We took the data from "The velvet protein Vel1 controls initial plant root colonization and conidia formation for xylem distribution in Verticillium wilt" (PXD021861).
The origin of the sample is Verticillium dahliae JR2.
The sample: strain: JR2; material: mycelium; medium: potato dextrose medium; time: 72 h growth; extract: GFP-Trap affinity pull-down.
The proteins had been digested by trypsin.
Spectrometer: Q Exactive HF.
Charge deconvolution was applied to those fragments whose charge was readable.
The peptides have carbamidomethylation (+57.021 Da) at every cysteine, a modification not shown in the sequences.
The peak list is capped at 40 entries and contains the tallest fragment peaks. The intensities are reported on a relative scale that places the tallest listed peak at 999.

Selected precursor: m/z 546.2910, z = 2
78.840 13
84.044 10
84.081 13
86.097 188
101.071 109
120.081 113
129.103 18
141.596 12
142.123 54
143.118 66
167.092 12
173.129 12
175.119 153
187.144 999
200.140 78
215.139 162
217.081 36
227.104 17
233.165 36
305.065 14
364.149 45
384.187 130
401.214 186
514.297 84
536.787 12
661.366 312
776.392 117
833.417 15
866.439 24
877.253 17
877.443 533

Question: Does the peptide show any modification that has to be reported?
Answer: No reportable modification.

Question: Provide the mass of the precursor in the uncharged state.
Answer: From (m/z − 1.00728) × 2 we get 1090.567 Da.

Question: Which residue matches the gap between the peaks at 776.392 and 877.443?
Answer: Observed difference: 101.051. Matching residue: threonine (T). Residue mass: 101.048.

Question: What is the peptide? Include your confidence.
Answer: TITDFLPER
Match probability: 99%

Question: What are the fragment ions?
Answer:
187.144 a2+
877.443 y7+
661.366 y5+
86.097 imm(L/I)
401.214 y3+
215.139 b2+
175.119 y1+
384.187 y3-NH3+
776.392 y6+
120.081 imm(F)
514.297 y4+
364.149 int(TDF)
217.081 int(TD)
227.104 int(PE)
84.044 imm(E-H2O)

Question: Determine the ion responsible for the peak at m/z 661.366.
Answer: The ion observed at m/z 661.366 is y5+. It represents the last 5 residues (FLPER), charge 1+.

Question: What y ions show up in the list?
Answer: y1, y3, y4, y5, y6 and y7.

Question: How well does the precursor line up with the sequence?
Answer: +1.4 ppm, based on a calculated m/z of 546.2902.

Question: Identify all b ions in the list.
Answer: b2.